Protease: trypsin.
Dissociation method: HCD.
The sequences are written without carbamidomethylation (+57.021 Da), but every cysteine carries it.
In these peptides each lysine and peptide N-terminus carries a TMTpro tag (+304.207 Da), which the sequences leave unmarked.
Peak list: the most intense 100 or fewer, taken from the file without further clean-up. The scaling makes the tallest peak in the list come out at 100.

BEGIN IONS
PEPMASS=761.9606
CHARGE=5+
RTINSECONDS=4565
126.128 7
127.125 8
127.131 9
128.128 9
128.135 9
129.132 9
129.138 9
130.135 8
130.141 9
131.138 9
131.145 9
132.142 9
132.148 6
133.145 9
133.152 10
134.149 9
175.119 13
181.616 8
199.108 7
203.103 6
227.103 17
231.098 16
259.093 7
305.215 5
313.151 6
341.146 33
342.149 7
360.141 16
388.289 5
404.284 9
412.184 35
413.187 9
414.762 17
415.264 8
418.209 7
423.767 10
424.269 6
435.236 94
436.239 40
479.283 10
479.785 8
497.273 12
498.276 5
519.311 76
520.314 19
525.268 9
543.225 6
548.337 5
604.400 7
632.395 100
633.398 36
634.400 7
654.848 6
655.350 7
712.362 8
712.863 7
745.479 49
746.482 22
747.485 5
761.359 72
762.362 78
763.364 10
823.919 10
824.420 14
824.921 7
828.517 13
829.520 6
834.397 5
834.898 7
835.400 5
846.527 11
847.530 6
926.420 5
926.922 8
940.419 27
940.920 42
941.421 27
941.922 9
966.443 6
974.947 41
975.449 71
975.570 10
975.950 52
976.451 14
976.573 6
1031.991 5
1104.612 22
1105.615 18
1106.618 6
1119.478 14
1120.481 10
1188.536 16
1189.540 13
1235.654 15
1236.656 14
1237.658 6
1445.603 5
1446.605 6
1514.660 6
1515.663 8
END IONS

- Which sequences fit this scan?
  VDIITEEMPENALPS(ph)DEDDKDPNDPYR [0.99]

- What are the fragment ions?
  632.395 b3, 435.236 y3, 519.311 b2, 975.449 y14-H3PO4²⁺ iso1, 975.950 y14-H3PO4²⁺ iso2, 745.479 b4, 974.947 y14-H3PO4²⁺, 436.239 y3 iso1, 633.398 b3 iso1, 412.184 internal PENA, 341.146 internal PEN, 1104.612 b7, 746.482 b4 iso1, 520.314 b2 iso1, 1105.615 b7 iso1, 227.103 internal PE, 231.098 internal TE, 360.141 internal TEE, 1235.654 b8, 976.451 y14-H3PO4²⁺ iso3, 1236.656 b8 iso1, 828.517 b5-H2O, 175.119 y1, 846.527 b5, 133.152 tag reporter, 975.570 b6, 133.145 tag reporter, 131.145 tag reporter, 129.132 tag reporter, 128.128 tag reporter, 129.138 tag reporter, 134.149 tag reporter, 128.135 tag reporter, 132.142 tag reporter, 127.131 tag reporter, 525.268 internal PENAL, 130.141 tag reporter, 131.138 tag reporter, 404.284 b1, 413.187 internal PENA iso1, 130.135 tag reporter, 712.362 y9²⁺, 926.922 y13-H3PO4²⁺ iso1, 127.125 tag reporter, 604.400 a3, 126.128 tag reporter, 342.149 internal PEN iso1, 655.350 y8²⁺ iso1, 418.209 y3-NH3, 634.400 b3 iso2, 199.108 internal PE-CO, 834.898 y11²⁺ iso1, 259.093 internal EE, 712.863 y9²⁺ iso1, 132.148 tag reporter, 654.848 y8²⁺, 1237.658 b8 iso2, 1106.618 b7 iso2, 203.103 internal TE-CO, 976.573 b6 iso1, 829.520 b5-H2O iso1, 847.530 b5 iso1, 926.420 y13-H3PO4²⁺, 747.485 b4 iso2, 305.215 tag ion, 548.337 internal DK, 834.397 y11²⁺, 835.400 y11²⁺ iso2

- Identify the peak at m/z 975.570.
  m/z 975.570 is assigned as b6, that is, the first 6 residues (VDIITE), charge 1+.

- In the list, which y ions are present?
  y1, y3, y8, y9 and y11.

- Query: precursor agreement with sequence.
  Error +2.4 ppm vs. calculated m/z 761.9588.

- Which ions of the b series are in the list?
  b1, b2, b3, b4, b5, b6, b7 and b8.